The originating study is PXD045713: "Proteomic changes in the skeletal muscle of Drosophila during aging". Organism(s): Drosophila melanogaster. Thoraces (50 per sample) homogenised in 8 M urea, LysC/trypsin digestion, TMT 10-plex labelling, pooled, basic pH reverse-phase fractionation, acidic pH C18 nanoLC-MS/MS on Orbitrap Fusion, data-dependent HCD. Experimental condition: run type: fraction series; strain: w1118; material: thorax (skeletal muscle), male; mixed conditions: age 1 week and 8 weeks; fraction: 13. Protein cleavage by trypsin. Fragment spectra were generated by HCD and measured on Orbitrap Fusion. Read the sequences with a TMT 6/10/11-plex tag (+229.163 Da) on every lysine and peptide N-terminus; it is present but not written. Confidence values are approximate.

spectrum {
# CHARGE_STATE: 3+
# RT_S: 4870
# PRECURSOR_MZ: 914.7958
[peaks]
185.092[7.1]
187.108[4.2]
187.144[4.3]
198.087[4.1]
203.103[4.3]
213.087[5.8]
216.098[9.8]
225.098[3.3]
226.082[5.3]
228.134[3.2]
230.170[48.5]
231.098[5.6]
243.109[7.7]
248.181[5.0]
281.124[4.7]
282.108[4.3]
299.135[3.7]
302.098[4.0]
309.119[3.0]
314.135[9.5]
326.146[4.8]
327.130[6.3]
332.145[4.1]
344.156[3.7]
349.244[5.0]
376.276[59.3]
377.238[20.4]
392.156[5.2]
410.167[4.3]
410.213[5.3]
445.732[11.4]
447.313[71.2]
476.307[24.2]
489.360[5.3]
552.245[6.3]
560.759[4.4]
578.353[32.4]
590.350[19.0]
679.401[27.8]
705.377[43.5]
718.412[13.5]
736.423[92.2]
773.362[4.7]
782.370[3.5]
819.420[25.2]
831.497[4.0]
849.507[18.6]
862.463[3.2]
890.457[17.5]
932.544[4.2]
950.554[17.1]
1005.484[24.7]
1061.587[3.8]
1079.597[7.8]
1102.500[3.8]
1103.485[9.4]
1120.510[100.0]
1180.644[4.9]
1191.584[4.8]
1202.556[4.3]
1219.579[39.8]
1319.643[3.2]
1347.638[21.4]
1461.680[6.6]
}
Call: FVNDNADDVQNTTETLGTMAK
Chance of being right: 99%
Runners-up: none
PTMs: only the fixed ones | Chemical formula: C110[13C]8H190N28[15N]2O42S | Error: +2.6 ppm | Bonds covered: 20 of 20 | From protein: GH09096p (cyri, Q7K1H0) | Organism: Drosophila melanogaster | Measured neutral mass: 2741.366 Da
Assigned peaks: 185.092 internal-TT-H2O; 198.087 internal-NT-H2O; 203.103 internal-TT; 213.087 internal-TE-H2O; 216.098 internal-NT; 228.134 internal-VQ; 230.170 tag ion; 231.098 internal-TE; 243.109 internal-QN; 302.098 internal-ADD; 314.135 internal-TTE-H2O; 326.146 internal-QNT-H2O; 332.145 internal-TTE; 344.156 internal-QNT; 349.244 a1; 376.276 y1; 377.238 b1; 447.313 y2; 476.307 b2; 578.353 y3; 590.350 b3; 679.401 y4; 705.377 b4; 718.412 y5-H2O; 736.423 y5; 819.420 b5; 831.497 y6-H2O; 849.507 y6; 862.463 a6; 890.457 b6; 932.544 y7-H2O; 950.554 y7; 1005.484 b7; 1061.587 y8-H2O; 1079.597 y8; 1102.500 b8-H2O; 1103.485 b8-NH3; 1120.510 b8; 1180.644 y9; 1191.584 a9; 1202.556 b9-NH3; 1219.579 b9; 1319.643 a10; 1347.638 b10; 1461.680 b11